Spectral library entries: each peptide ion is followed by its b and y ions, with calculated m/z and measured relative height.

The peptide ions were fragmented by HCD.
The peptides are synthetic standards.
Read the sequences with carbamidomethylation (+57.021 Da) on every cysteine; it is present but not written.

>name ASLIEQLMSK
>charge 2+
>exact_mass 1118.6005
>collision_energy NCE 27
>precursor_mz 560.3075
# Peak m/z,height,Annotation
147.113,50,y1+
159.076,90,b2+
234.145,150,y2+
272.160,220,b3+
365.185,100,y3+
385.245,80,b4+
424.731,70,y7++
478.269,90,y4+
481.273,170,y8++
514.287,20,b5+
524.789,40,y9++
606.328,180,y5+
642.346,20,b6+
735.371,1000,y6+
755.430,30,b7+
848.455,780,y7+
886.470,20,b8+
961.539,200,y8+
1048.571,40,y9+
END

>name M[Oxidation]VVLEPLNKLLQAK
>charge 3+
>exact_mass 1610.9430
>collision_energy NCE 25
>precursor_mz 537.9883
# Peak m/z,height,Annotation
147.113,70,y1+
247.111,280,b2+
346.180,200,b3+
407.761,60,y7++
512.829,440,y9++
577.351,170,y10++
588.306,160,b5+
633.878,450,b11++
683.427,1000,y12++
700.472,40,y6+
732.961,110,y13++
814.515,160,y7+
912.486,60,b8+
1024.651,120,y9+
END

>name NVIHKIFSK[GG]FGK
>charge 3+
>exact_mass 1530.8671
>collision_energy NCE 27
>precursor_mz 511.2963
# Peak m/z,height,Annotation
147.113,100,y1+
204.134,210,y2+
296.682,50,b5++
297.174,20,y4++
340.690,80,y5++
351.203,490,y3+
353.224,280,b6++
414.224,220,y6++
426.758,280,b7++
470.274,60,b8++
470.766,50,y7++
534.814,50,y8++
591.343,100,b9++
592.357,270,b5+
593.341,360,y4+
603.343,300,y9++
659.885,70,y10++
664.877,70,b10++
680.373,1000,y5+
693.388,40,b11++
705.441,240,b6+
709.419,590,y11++
827.441,720,y6+
852.509,90,b7+
939.541,30,b8+
940.525,140,y7+
1068.620,20,y8+
END

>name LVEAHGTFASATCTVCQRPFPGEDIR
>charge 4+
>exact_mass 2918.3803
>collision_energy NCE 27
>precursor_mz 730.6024
# Peak m/z,height,Annotation
213.160,125,b2+
288.203,750,y2+
507.256,125,b10++
593.299,250,b12++
636.301,250,y16+++
686.347,125,y6+
687.833,625,y11++
737.367,625,y12++
787.891,1000,y13++
867.906,1000,y14++
918.430,875,y15++
926.473,250,b9+
953.949,125,y16++
997.465,250,y17++
1013.505,125,b10+
1084.542,125,b11+
END

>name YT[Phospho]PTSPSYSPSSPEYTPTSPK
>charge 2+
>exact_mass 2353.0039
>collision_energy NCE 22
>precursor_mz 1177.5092
# Peak m/z,height,Annotation
244.166,110,y2+
345.085,30,b2+
529.298,270,y5+
543.185,60,b4+
630.217,140,b5+
630.346,120,y6+
793.409,40,y7+
862.904,190,y16++
906.420,110,y17++
977.365,120,b8+
1005.471,1000,y19++
1019.504,230,y9+
1064.397,130,b9+
1106.536,100,y10+
1248.482,50,b11+
1290.621,540,y12+
1377.653,370,y13+
1540.717,50,y14+
1724.801,320,y16+
END

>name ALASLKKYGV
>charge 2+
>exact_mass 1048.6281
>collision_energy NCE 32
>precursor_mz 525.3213
# Peak m/z,height,Annotation
118.086,30,y1+
175.108,110,y2+
185.128,900,b2+
256.166,190,b3+
338.171,60,y3+
343.198,90,b4+
354.226,70,y6++
397.742,360,y7++
433.261,1000,y8++
438.271,70,b8++
456.282,20,b5+
466.266,390,y4+
466.782,30,b9++
489.803,460,y9++
594.361,420,y5+
707.445,230,y6+
712.472,70,b7+
794.477,430,y7+
865.514,770,y8+
875.535,60,b8+
932.556,20,b9+
978.598,10,y9+
END

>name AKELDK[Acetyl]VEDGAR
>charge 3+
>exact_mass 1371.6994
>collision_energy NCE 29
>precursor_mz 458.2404
# Peak m/z,height,Annotation
175.119,130,y1+
200.139,80,b2+
246.156,30,y2+
303.178,510,y3+
329.182,50,b3+
364.203,110,b6++
408.714,20,y7++
418.204,430,y4+
442.266,80,b4+
547.247,1000,y5+
557.293,110,b5+
646.315,240,y6+
651.338,20,y11++
727.398,420,b6+
826.467,90,b7+
931.448,20,y8+
END